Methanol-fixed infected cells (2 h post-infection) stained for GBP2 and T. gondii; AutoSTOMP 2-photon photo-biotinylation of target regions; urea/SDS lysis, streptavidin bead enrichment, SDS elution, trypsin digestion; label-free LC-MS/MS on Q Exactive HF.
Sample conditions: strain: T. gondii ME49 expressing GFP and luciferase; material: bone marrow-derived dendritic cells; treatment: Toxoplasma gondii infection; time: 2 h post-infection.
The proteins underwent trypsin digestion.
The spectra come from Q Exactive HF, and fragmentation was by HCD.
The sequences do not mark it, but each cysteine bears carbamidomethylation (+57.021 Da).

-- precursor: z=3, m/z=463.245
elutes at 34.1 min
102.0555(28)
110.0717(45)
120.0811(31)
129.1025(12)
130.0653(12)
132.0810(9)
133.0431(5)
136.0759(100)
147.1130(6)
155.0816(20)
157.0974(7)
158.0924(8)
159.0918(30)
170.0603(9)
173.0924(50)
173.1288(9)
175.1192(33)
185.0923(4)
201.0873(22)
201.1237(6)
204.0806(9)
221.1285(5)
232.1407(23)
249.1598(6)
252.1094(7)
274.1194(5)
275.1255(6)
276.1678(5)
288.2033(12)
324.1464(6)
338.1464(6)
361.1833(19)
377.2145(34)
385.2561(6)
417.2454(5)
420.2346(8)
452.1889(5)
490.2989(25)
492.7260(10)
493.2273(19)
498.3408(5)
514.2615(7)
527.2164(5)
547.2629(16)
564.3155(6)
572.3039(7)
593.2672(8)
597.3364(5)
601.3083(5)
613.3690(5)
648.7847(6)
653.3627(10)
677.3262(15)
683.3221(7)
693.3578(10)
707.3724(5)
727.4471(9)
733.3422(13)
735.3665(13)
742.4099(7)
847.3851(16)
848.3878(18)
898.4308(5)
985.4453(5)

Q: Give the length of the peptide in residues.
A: The peptide is 12 residues long.

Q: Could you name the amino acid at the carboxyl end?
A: It is arginine (R).

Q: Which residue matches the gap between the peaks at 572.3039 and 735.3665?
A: With a residue mass of 163.0633, tyrosine (Y) matches the gap of 163.0626.

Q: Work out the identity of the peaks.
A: [(136.0759, "imm. Y"), (377.2145, "y3"), (175.1192, "y1"), (490.2989, "y4"), (735.3665, "b7"), (653.3627, "y5"), (158.0924, "y1-NH3"), (572.3039, "b6"), (898.4308, "b8"), (707.3724, "a7"), (276.1678, "y2")]

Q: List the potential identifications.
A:
- KLDTGGYYITTR (99%)
Another precursor seems to contribute: AEAEHNWWEGR, 3+, precursor 462.21. Ions: b2 201.0873, y2 232.1407, y3 361.1833, y4 547.2629, y5 733.3422, y6 847.3851